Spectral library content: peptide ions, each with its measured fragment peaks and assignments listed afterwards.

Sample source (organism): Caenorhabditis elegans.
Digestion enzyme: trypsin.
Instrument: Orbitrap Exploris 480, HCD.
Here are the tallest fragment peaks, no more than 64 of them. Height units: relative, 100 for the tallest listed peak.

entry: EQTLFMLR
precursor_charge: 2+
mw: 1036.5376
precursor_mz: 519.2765
mzs: [120.080,129.065,129.101,147.076,147.112,175.118,187.143,204.458,212.102,215.138,240.097,258.107,271.176,288.201,323.135,341.145,391.196,408.222,409.210,412.250,419.242,454.223,482.618,501.272,566.309,617.142,679.391,780.440]
intensities: [33,30,9,9,9,21,36,7,15,15,34,10,8,8,11,26,10,12,6,7,37,8,6,12,100,8,32,76]
label: ["imm(F)",null,null,null,null,"y1","int(TL-28)",null,null,"int(TL)","b2-18","b2","y2-17","y2",null,"b3-18",null,null,null,null,"y3","b4-18",null,null,"y4",null,"y5","y6"]
Certainty: confident